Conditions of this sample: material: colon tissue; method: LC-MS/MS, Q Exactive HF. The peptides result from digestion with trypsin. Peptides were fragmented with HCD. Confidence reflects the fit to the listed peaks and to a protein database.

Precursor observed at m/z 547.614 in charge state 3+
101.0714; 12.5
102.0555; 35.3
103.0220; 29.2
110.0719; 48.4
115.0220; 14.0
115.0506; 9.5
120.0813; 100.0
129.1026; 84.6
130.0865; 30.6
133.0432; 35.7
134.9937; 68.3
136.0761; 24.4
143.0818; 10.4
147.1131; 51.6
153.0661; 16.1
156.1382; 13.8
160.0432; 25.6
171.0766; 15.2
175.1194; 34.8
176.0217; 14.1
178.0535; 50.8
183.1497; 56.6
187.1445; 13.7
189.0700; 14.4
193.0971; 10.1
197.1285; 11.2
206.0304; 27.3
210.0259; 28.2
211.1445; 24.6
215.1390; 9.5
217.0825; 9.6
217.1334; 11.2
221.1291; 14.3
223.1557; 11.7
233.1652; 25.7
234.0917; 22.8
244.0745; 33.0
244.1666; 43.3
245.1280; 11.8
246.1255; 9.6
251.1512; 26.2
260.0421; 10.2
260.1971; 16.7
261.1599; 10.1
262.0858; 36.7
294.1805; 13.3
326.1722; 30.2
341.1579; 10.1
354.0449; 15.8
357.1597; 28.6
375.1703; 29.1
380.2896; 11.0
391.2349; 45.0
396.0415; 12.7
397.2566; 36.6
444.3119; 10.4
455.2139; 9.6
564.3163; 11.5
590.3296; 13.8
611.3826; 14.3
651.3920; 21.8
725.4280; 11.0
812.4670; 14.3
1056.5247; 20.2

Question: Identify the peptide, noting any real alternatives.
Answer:
#1 C[Carbamidomethyl]TLPIDESNTIHLK: 99%

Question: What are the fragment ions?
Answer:
m/z 147.1131: y1 +K
m/z 260.1971: y2 +L
m/z 397.2566: y3 +H
m/z 611.3826: y5 +TI
m/z 725.4280: y6 +N
m/z 812.4670: y7 +S
m/z 1056.5247: y9 +DE
m/z 262.0858: b2 +C[Carbamidomethyl]T
m/z 375.1703: b3 +L
m/z 129.1026: y1-H2O
m/z 130.0865: y1-NH3
m/z 244.0745: b2-H2O
m/z 357.1597: b3-H2O
m/z 133.0432: a1
m/z 234.0917: a2
m/z 326.1722: internal PID
m/z 455.2139: internal PIDE
m/z 102.0555: E immonium
m/z 110.0719: H immonium

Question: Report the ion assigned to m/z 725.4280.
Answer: m/z 725.4280 = y6; the last 6 residues (NTIHLK), charge 1+.

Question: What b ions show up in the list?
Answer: b2 and b3.

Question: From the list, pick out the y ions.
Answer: y1, y2, y3, y5, y6, y7 and y9.

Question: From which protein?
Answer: GATOR1 complex protein NPRL2 (NPRL2, Q8WTW4), residues 145 to 158.